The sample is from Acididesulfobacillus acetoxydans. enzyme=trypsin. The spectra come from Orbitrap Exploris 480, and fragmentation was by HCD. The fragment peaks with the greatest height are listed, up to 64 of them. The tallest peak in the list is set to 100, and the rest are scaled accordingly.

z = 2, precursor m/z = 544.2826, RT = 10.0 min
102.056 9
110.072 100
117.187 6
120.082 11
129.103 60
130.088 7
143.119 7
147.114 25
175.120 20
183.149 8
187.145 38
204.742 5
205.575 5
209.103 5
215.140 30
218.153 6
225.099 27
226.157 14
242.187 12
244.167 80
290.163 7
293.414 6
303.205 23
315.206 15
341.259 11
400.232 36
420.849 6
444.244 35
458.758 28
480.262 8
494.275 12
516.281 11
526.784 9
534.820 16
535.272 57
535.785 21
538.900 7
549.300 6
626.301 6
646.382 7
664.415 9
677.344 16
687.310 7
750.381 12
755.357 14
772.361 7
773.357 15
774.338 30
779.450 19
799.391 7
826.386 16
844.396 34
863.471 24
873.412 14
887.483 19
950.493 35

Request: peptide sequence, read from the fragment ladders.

From precursor m/z 544.2826 and charge 2+, the neutral mass comes to 1086.551 Da.

y fragments, read from the C-terminus, starting with one water and one proton (19.018):
y1 147.114: +128.096 = K
y2 244.167: +97.053 = P
y3 315.206: +71.039 = A
y5 549.300: +234.094 = perhaps A + Y, or F + S, or H + P (order unknown)
y7 750.381: +201.081 = perhaps N + S (order unknown)
y8 863.471: +113.090 = L/I
y9 950.493: +87.022 = S
Delta mass, final y ion to intact peptide (MH+): 137.06 = H

The b-ion series, read from the N-terminus, with a start of 1.007 (one proton):
b2 225.099: +224.092 = perhaps H + S (order unknown)
b ion 626.301: +401.202 = an unassigned stretch
b ion 773.357: +147.056 = F
b ion 844.396: +71.039 = A
Beyond the last b ion, up to the whole peptide (MH+, less water): 225.15 = perhaps K + P (order unknown)

From b 626.301, y 549.300 and the neutral mass: 87.04 = S

From these steps alone: HSL[gap 201.081]SFAPK. Leu and Ile weigh the same, so both are written L.

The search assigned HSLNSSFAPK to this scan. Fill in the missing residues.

Gap 201.081 -> NS (201.075)
Its calculated mass is 1086.546 Da, and the precursor gives 1086.551.

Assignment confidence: confident, 99%
Annotated peaks: 147.114 -> y1, 244.167 -> y2, 315.206 -> y3, 549.300 -> y5, 750.381 -> y7, 863.471 -> y8, 950.493 -> y9, 225.099 -> b2, 626.301 -> b6, 773.357 -> b7, 844.396 -> b8, 129.103 -> y1-H2O, 130.088 -> y1-NH3, 226.157 -> y2-H2O, 755.357 -> b7-H2O, 826.386 -> b8-H2O, 535.272 -> precursor-H2O++, 110.072 -> imm H, 120.082 -> imm F